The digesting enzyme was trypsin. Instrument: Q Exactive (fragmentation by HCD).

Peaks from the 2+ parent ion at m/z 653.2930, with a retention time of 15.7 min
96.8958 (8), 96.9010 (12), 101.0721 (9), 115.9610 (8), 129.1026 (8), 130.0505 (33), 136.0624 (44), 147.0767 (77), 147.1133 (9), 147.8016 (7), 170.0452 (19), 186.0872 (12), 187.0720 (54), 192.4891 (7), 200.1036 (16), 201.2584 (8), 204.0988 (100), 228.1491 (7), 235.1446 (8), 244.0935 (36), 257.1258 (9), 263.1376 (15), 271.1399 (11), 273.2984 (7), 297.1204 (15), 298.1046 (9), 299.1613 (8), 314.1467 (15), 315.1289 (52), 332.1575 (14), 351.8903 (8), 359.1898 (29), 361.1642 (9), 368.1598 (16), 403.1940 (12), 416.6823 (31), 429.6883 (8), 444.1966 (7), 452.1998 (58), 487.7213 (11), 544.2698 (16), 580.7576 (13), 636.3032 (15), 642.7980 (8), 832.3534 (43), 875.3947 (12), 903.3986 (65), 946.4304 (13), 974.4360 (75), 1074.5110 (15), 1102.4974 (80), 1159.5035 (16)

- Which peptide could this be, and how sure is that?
  RAMANC(cam)QAAQGQ (0.99)

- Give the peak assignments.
  147.0767: y1; 204.0988: y2; 332.1575: y3; 403.1940: y4; 228.1491: b2; 359.1898: b3; 544.2698: b5; 832.3534: b7; 416.6823: b7++; 903.3986: b8; 452.1998: b8++; 974.4360: b9; 487.7213: b9++; 1102.4974: b10; 1159.5035: b11; 130.0505: y1-NH3; 186.0872: y2-H2O; 187.0720: y2-NH3; 314.1467: y3-H2O; 315.1289: y3-NH3; 200.1036: internal QA; 257.1258: internal AQG; 271.1399: internal QAA; 101.0721: imm(Q)

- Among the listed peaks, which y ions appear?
  y1, y2, y3 and y4.

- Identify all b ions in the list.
  b2, b3, b5, b7, b8, b9, b10 and b11.